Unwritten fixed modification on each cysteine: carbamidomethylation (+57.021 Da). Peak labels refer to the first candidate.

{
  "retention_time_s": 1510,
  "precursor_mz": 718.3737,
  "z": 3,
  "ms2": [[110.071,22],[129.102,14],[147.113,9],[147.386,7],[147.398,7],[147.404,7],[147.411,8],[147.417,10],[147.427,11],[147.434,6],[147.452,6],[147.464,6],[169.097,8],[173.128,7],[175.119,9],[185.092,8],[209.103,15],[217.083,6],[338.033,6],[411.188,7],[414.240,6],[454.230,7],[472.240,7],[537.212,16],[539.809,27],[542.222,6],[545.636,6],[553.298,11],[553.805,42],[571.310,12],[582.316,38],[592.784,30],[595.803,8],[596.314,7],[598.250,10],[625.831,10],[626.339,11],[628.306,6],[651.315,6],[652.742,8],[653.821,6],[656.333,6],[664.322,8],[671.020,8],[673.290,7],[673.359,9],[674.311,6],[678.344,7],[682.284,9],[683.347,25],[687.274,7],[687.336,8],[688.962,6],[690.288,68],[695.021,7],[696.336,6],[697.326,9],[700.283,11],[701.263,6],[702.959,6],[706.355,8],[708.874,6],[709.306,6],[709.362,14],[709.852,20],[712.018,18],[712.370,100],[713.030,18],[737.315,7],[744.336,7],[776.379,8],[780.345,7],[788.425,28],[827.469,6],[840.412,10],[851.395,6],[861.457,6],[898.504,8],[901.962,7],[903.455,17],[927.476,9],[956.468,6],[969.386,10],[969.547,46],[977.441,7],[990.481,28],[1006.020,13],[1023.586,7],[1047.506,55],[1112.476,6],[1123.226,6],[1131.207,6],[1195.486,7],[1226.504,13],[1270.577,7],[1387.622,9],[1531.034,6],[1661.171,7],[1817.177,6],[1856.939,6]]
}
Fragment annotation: imm H at 110.071, y1+ at 175.119, AH internal at 209.103, b9++ at 414.240, b12++ at 553.805, b13++ at 582.316, y11++ at 592.784, b14++ at 625.831, y12++ at 628.306, b15++ at 683.347, precursor-H2O+++ at 712.370, b17++ at 776.379, y7+ at 788.425, b9+ at 827.469, b18++ at 840.412, b10+ at 898.504, y8+ at 903.455, b11+ at 969.547, y9+ at 990.481, y20++ at 1006.020, y10+ at 1047.506
Likeliest peptide: AAGTSARVLAAHGSDGEQVSLR
Confidence: 0.99
PTMs: none
Precursor mass error: +0.4 ppm
Backbone bonds with an ion: 11 of 21
Observed mass: 2152.099 Da

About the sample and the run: Experimental condition: run type: standard. Tandem mass spectra were obtained by HCD. No biological sample was used; the peptides were synthesised.